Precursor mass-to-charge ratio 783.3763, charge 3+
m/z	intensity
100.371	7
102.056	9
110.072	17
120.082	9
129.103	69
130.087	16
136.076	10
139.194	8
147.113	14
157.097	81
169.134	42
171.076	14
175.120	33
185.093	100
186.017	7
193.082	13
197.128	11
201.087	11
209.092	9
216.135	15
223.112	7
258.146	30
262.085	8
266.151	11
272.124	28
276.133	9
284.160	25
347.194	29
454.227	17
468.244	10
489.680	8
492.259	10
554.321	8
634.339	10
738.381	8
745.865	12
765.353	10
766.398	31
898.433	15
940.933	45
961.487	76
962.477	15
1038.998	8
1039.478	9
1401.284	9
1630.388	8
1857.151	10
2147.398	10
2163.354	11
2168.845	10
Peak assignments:
147.113,y1+
347.194,y3+
634.339,y6+
961.487,y9+
745.865,y14++
940.933,y18++
1038.998,y20++
185.093,b2+
272.124,b3+
468.244,b5+
129.103,y1-H2O+
130.087,y1-NH3+
258.146,y2-H2O+
157.097,a2+
169.134,int PV-CO
197.128,int PV
201.087,int EA
216.135,int SK
266.151,int SPV-H2O
284.160,int SPV
102.056,imm. E
Best hit: SPSPVSSTDNEASKPTESSLAEK (0.90)
Modified residues: none; Chemical formula: C96H158N26O42; Calculated mass: 2347.1027 Da; Explained intensity: 66%; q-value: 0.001; Source protein: Inositol hexakisphosphate and diphosphoinositol-pentakisphosphate kinase (NCU07010, V5IPD8); Location: 1380-1402; Taxon: Neurospora crassa; Neutral mass: 2347.107 Da; Order not fixed by the main ion series: S1-P2, P4-V5, S6-D9, N10-K14, P15-E17, S18-L20, A21-E22

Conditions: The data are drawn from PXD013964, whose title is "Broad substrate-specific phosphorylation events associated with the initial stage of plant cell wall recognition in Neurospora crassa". Sampled organism(s): Neurospora crassa. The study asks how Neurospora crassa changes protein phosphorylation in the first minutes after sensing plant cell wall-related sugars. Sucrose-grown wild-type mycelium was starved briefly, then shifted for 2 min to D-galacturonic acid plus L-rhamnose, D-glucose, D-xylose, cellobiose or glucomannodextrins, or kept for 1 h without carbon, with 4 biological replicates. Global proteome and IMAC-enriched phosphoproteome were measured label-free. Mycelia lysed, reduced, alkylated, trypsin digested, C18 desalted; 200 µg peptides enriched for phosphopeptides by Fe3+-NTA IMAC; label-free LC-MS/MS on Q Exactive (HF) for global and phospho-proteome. Sample details: strain: FGSC 2489; genotype: wild type; medium: Vogel's salts, pre-grown on 2% sucrose; treatment: D-xylose; dose: 2 mM; time: 2 minute. The protein sample was treated with trypsin for digestion.